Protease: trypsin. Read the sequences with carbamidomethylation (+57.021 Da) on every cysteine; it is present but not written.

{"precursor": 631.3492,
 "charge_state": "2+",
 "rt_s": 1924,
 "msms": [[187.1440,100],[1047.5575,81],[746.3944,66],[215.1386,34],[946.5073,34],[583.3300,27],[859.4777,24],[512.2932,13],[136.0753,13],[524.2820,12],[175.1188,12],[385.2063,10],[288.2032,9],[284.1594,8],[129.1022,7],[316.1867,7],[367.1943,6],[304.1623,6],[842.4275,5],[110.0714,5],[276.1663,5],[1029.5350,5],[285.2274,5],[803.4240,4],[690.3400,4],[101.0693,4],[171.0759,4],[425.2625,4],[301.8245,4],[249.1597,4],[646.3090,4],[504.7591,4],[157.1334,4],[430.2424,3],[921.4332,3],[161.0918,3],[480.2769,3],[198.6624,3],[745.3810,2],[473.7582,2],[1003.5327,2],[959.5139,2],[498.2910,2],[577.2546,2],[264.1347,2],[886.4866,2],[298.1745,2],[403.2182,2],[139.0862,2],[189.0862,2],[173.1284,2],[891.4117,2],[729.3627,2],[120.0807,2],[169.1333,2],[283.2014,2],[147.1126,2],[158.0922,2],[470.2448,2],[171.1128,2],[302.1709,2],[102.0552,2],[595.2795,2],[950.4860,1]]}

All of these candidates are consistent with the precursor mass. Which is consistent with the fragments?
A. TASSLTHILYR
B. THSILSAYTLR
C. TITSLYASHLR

C, i.e. TITSLYASHLR.

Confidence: high
Annotated peaks:
- 175.1188: y(1)
- 288.2032: y(2)
- 425.2625: y(3)
- 512.2932: y(4)
- 583.3300: y(5)
- 746.3944: y(6)
- 859.4777: y(7)
- 430.2424: y(7)(2+)
- 946.5073: y(8)
- 473.7582: y(8)(2+)
- 1047.5575: y(9)
- 524.2820: y(9)(2+)
- 215.1386: b(2)
- 316.1867: b(3)
- 403.2182: b(4)
- 158.0922: y(1)-NH3
- 729.3627: y(6)-NH3
- 298.1745: b(3)-H2O
- 385.2063: b(4)-H2O
- 498.2910: b(5)-H2O
- 187.1440: a(2)
- 161.0918: internal TS-CO
- 171.0759: internal TS-H2O
- 189.0862: internal TS
- 284.1594: internal ITS-H2O
- 302.1709: internal ITS
- 110.0714: Imm-H
- 136.0753: Imm-Y